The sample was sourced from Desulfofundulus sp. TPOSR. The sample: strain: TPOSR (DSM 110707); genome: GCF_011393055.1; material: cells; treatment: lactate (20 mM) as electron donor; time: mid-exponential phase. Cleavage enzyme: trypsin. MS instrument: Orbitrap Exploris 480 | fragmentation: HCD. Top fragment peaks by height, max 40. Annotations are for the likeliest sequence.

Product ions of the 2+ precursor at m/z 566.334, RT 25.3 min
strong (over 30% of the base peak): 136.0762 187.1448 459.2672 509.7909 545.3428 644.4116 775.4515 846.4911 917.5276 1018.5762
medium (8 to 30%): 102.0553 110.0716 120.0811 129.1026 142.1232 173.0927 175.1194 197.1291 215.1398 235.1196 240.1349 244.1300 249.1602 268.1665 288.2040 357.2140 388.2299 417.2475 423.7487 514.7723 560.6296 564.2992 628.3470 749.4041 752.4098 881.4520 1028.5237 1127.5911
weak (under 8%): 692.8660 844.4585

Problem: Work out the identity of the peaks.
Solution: {"y1": 175.1194, "y2": 288.2040, "y3": 417.2475, "y4": 545.3428, "y5": 644.4116, "y6": 775.4515, "y6 2+": 388.2299, "y7": 846.4911, "y7 2+": 423.7487, "y8": 917.5276, "y8 2+": 459.2672, "y9": 1018.5762, "y9 2+": 509.7909, "b2": 215.1398, "b4": 357.2140, "b8": 844.4585, "b2-H2O": 197.1291, "b3-H2O": 268.1665, "a2": 187.1448, "internal-TA": 173.0927, "internal-TAA": 244.1300, "E immonium": 102.0553}

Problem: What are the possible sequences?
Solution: ITAAMVKELR
Confidence: very high, 99%
Runners-up: none

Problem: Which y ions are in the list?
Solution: y1, y2, y3, y4, y5, y6, y7, y8 and y9.

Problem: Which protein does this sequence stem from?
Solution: Elongation factor Ts (tsf, A0A1M6B2X9, Desulfofundulus thermosubterraneus), residues 4 to 13.